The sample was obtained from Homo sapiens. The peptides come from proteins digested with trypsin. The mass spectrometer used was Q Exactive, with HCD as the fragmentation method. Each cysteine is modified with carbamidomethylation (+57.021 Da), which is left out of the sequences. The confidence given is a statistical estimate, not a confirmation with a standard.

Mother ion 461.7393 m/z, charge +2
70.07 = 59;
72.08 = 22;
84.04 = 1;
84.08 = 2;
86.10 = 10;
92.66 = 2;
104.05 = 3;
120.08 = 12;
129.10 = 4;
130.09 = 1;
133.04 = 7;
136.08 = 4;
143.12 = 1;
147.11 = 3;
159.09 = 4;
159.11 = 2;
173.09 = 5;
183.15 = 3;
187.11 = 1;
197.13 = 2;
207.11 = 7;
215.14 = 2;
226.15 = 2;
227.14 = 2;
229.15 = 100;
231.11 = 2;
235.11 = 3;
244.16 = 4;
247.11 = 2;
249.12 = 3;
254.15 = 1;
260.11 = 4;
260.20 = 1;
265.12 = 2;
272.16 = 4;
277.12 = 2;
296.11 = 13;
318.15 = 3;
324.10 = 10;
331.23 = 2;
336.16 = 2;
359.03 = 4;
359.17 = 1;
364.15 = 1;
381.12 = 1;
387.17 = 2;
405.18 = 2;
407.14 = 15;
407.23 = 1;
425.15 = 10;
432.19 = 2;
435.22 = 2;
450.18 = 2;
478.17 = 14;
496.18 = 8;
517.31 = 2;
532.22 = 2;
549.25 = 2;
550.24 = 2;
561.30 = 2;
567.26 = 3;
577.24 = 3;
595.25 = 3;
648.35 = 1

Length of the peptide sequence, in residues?
Its length is 8 residues.

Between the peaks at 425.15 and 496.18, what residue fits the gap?
Measured gap 71.03 versus residue mass 71.04: a match to alanine (A).

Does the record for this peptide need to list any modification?
No modification to report.

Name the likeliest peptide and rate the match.
CYTAVVPL (prob. 0.95)

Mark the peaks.
70.07 (imm(P)); 72.08 (imm(V)); 86.10 (imm(L/I)); 133.04 (a1); 136.08 (imm(Y)); 173.09 (int(TA)); 197.13 (int(VP)); 229.15 (y2); 247.11 (int(YT-H2O)); 254.15 (int(TAV-H2O)); 265.12 (int(YT)); 272.16 (int(TAV)); 296.11 (a2); 318.15 (int(YTA-H2O)); 324.10 (b2); 336.16 (int(YTA)); 407.14 (b3-H2O); 425.15 (b3); 435.22 (int(YTAV)); 478.17 (b4-H2O); 496.18 (b4); 567.26 (a5); 577.24 (b5-H2O); 595.25 (b5)